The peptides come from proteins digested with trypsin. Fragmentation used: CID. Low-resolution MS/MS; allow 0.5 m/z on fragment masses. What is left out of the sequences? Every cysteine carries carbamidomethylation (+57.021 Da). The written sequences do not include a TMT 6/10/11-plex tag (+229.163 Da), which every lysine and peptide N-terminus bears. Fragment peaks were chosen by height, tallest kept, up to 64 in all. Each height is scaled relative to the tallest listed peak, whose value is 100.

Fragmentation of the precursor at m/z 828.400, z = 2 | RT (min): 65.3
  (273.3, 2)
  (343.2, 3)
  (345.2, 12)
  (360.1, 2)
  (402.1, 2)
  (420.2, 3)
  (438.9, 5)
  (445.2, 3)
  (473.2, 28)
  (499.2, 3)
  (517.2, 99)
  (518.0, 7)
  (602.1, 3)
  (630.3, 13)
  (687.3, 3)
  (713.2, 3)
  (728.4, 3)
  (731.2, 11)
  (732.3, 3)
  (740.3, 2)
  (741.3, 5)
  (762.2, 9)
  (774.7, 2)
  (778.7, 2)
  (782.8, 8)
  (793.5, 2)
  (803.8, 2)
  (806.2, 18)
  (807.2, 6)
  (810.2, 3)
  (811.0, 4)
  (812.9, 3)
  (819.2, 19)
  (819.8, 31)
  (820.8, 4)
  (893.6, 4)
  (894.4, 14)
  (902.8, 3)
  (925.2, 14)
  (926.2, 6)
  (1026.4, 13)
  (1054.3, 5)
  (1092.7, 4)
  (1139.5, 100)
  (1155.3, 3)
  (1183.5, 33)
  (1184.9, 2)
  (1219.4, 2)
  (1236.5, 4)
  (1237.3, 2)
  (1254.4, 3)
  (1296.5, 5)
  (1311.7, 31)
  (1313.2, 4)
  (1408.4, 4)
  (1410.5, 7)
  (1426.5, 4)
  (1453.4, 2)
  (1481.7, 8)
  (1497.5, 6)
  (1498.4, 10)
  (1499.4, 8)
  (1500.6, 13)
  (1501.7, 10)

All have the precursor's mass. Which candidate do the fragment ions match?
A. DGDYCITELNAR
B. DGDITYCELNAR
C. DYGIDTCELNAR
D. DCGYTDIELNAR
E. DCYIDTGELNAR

B fits best.

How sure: firm, 99%
Labelled peaks: {"343.2": "y3-NH3", "345.2": "b1", "360.1": "y3", "402.1": "b2", "473.2": "y4", "499.2": "b3-H2O", "517.2": "b3", "630.3": "b4", "713.2": "b5-H2O", "731.2": "b5", "732.3": "b5 isotope", "762.2": "y6", "819.2": "p-H2O^2+", "894.4": "b6", "925.2": "y7", "926.2": "y7 isotope", "1026.4": "y8", "1054.3": "b7", "1139.5": "y9", "1183.5": "b8", "1236.5": "y10-H2O", "1237.3": "y10-H2O isotope", "1254.4": "y10", "1296.5": "b9", "1311.7": "y11", "1410.5": "b10", "1481.7": "b11"}